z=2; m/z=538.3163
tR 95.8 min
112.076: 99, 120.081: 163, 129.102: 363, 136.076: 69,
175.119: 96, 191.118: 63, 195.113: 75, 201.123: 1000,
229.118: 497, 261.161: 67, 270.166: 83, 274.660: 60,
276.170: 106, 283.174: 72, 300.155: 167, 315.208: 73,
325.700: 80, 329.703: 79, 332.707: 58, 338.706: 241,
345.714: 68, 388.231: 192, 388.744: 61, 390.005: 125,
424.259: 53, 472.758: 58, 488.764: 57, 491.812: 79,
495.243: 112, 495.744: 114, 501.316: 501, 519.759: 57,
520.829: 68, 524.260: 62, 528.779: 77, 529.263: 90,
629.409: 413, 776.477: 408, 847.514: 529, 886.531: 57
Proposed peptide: DIAFKIVNR
P(correct): 99%
Modifications: none
Chemical formula: C49H82N14O13
Precursor mass error: -0.5 ppm
Intensity explained: 64%
Cleavages seen: 6 of 8
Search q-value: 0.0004
Protein match: Splicing factor Cactin (CACTIN, Q8WUQ7)
Organism: Homo sapiens
Precursor neutral mass: 1074.618 Da
Ion assignments: {"y1": 175.119, "y3": 388.231, "y4": 501.316, "y5": 629.409, "y5^2": 315.208, "y6": 776.477, "y6^2": 388.744, "y7": 847.514, "y7^2": 424.259, "b2": 229.118, "b3": 300.155, "a2": 201.123, "internal FK": 276.170, "imm. F": 120.081}

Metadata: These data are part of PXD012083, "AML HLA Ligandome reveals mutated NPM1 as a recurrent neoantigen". The sample was sourced from Homo sapiens. Experimental condition: material: peripheral blood mononuclear cells; clinical group: acute myeloid leukemia; extract: HLA-bound peptides (immunoprecipitation). Protease treatment was omitted before the peptides were measured. Fragmentation method: HCD.